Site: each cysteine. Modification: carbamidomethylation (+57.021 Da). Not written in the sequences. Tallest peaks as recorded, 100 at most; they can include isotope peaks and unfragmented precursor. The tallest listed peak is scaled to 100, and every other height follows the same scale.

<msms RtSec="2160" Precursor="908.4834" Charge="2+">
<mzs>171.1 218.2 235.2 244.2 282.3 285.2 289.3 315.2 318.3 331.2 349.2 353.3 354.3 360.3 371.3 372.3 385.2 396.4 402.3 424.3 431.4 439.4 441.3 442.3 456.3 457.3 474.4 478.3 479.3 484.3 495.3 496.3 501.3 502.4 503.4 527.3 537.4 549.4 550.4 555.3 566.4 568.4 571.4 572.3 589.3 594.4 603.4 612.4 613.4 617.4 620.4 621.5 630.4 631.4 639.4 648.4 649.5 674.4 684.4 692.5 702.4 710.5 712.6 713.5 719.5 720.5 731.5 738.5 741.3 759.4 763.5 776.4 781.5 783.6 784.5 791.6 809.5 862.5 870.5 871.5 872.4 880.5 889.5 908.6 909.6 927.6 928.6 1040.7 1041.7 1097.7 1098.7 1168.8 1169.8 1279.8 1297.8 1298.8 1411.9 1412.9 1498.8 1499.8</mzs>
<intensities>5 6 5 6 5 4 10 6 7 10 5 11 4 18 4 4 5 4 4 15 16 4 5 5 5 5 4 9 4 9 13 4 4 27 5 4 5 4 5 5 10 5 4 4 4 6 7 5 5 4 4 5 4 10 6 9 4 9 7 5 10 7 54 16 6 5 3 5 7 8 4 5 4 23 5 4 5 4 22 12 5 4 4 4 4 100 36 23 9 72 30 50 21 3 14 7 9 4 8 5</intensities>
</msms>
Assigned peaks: {"218.2": "y2 +AK", "289.3": "y3 +A", "360.3": "y4 +A", "431.4": "y5 +A", "502.4": "y6 +A", "712.6": "y8 +PI", "783.6": "y9 +A", "870.5": "y10 +S", "927.6": "y11 +G", "1040.7": "y12 +L", "1097.7": "y13 +G", "1168.8": "y14 +A", "1297.8": "y15 +E", "1411.9": "y16 +N", "171.1": "b2 +GI", "318.3": "b3 +F", "648.4": "b6 +SNE", "719.5": "b7 +A", "776.4": "b8 +G", "889.5": "b9 +L", "484.3": "y6-H2O", "1279.8": "y15-H2O", "501.3": "b5-H2O", "630.4": "b6-H2O", "631.4": "b6-NH3", "702.4": "b7-NH3", "759.4": "b8-NH3", "620.4": "a6", "503.4": "y6 M+1", "713.5": "y8 M+1", "784.5": "y9 M+1", "928.6": "y11 M+1", "1041.7": "y12 M+1", "1098.7": "y13 M+1", "1169.8": "y14 M+1", "1298.8": "y15 M+1", "1412.9": "y16 M+1"}
Best match: GIFSNEAGLGSAPIAAAAAK (confident, 99%)
Modified residues: none
Formula: C80H130N22O26
Precursor error: -0.2 ppm
Explained intensity: 66%
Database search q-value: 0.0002
Precursor neutral mass: 1814.952 Da

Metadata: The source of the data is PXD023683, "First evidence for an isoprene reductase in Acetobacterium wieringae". Pooled cell aggregates bead-beaten, 30 kDa filter washed, FASP with DTT/iodoacetamide and trypsin; nanoLC C18 30 min gradient, Orbitrap Fusion Lumos positive ESI data-dependent acquisition, label-free. Recorded for this sample: organism: enrichment culture (Acetobacterium wieringae and Comamonas sp.); material: cells; medium: H2/bicarbonate minimal medium; treatment: isoprene; time: 10 days. Protease for the digest: trypsin. Measured on Orbitrap Fusion Lumos (HCD). The fragment scans are low resolution (about ±0.5 m/z).